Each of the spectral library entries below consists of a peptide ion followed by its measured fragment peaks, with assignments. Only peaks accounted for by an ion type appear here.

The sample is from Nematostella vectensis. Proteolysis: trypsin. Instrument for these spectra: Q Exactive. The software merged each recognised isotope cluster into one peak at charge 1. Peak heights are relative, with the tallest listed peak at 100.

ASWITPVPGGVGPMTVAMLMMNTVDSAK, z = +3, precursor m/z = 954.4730
197.128 <3> PV internal
212.104 <3> PGG internal
215.140 <7> IT internal
218.150 <3> y2
245.131 <3> ML internal
274.119 <3> SW internal
298.176 <3> TPV internal
305.181 <14> y3
311.172 <12> VPGG internal
327.144 <33> b3-H2O
345.155 <23> b3
368.192 <4> PGGVG internal
401.221 <2> WIT internal
403.183 <2> y4-NH3
420.208 <21> y4
430.245 <8> a4
446.203 <4> MNTV internal
458.241 <18> b4
488.249 <2> SWIT internal
507.290 <2> PVPGGV internal
519.281 <8> y5
531.291 <6> a5
541.278 <24> b5-H2O
559.288 <39> b5
620.324 <8> y6
638.329 <2> b6-H2O
656.339 <2> b6
697.337 <6> y13-NH3^2
734.368 <26> y7
737.396 <11> b7-H2O
755.406 <27> b7
848.382 <3> y8-NH3
865.405 <43> y8
996.447 <65> y9
1109.539 <23> y10
1202.589 <6> y24^2
1240.568 <34> y11
1311.614 <27> y12
1410.677 <10> y13
1511.734 <6> y14
1739.811 <3> y16
1796.838 <10> y17
2088.993 <25> y21-H2O
2107.004 <100> y21
Estimated confidence: 99%

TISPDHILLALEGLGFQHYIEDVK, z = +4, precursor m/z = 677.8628
187.144 <100> a2
199.180 <4> IL-CO internal
201.124 <6> IS internal
205.097 <2> GF internal
215.139 <19> b2
227.176 <5> IL internal
228.135 <2> GLG internal
228.171 <5> y2-H2O
243.133 <6> LE internal
246.181 <36> y2
298.212 <2> LLA internal
300.155 <2> LEG internal
350.147 <2> PDH internal
361.208 <5> y3
437.174 <6> SPDH internal
490.252 <4> y4
514.249 <4> b5
589.801 <1> y9^2
603.336 <5> y5
651.304 <3> b6
689.396 <2> PDHILL internal
746.374 <2> b7-H2O
764.393 <6> b7
766.402 <10> y6
767.878 <9> y13^2
859.464 <2> b8-H2O
877.480 <4> b8
903.452 <14> y7
973.024 <10> y17^2
1014.492 <4> y8-NH3
1031.519 <5> y8
1061.597 <12> b10
1146.618 <5> y20-H2O^2
1178.585 <6> y9
1235.606 <33> y10
1348.690 <8> y11
1405.709 <41> y12
1516.745 <10> y13-H2O
1534.742 <2> y13
1647.836 <14> y14
1701.843 <1> y15-NH3
1718.876 <16> y15
1831.949 <9> y16
2195.179 <8> y19
2494.294 <64> y22
Estimated confidence: 99%

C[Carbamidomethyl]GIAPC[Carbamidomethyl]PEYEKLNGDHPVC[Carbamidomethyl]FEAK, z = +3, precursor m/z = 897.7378
190.064 <4> a2
201.124 <2> y2-NH3
218.059 <25> b2
218.150 <5> y2
227.103 <4> PE internal
230.096 <7> PC[Carbamidomethyl]-CO internal
242.150 <1> GIA internal
258.090 <14> PC[Carbamidomethyl] internal
303.148 <18> a3
329.128 <2> APC[Carbamidomethyl] internal
331.143 <72> b3
374.183 <2> a4
390.164 <1> PEY internal
402.180 <9> b4
484.184 <2> PC[Carbamidomethyl]PE internal
494.257 <1> y4
519.208 <2> PEYE internal
654.293 <6> y5
776.287 <2> PC[Carbamidomethyl]PEYE internal
832.400 <1> y7-H2O
850.411 <22> y7
987.471 <7> y8
1096.994 <3> y18^2
1159.529 <6> y10
1273.560 <7> y11
1368.639 <3> y12-H2O
1386.644 <5> y12
1514.741 <1> y13
2014.921 <6> y17-H2O
2032.936 <57> y17
2290.020 <100> y19
2361.069 <14> y20
Estimated confidence: 99%

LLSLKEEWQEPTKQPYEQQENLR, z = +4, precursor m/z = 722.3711
199.107 <4> PT internal
199.180 <46> a2
227.175 <22> b2
230.150 <4> TK internal
240.096 <3> QE-H2O internal
258.108 <4> QE internal
296.196 <5> b3-H2O
314.207 <4> b3
327.202 <11> PTK internal
385.203 <4> y6-H2O^2
390.165 <3> PYE internal
402.246 <10> y3
444.189 <3> EWQ internal
455.260 <16> PTKQ internal
458.263 <5> SLKE internal
531.290 <20> y4
544.282 <7> y13^3
642.321 <7> y5-NH3
643.810 <3> y10-H2O^2
659.348 <24> y5
743.376 <4> b18^3
770.385 <5> y6-NH3
787.404 <24> y6
813.481 <7> b7
820.728 <3> y19^3
871.429 <10> y14-H2O^2
880.437 <4> y14^2
898.430 <10> y7-H2O
916.446 <24> y7
999.548 <16> b8
1037.507 <6> y16^2
1079.501 <4> y8
1127.606 <5> b9
1159.530 <5> y9-NH3
1166.549 <7> y18^2
1176.564 <100> y9
1230.612 <9> y19^2
1256.647 <7> b10
1287.598 <8> y10-NH3
1304.626 <14> y10
1432.720 <10> y11
1533.768 <4> y12
1613.794 <17> y13-NH3
1630.817 <73> y13
1692.890 <3> b14-H2O
1710.913 <15> b14
1742.840 <17> y14-NH3
1870.899 <10> y15-NH3
2203.057 <7> y17
2315.088 <5> y18-NH3
2643.257 <12> y21-NH3
2660.291 <53> y21
Estimated confidence: 99%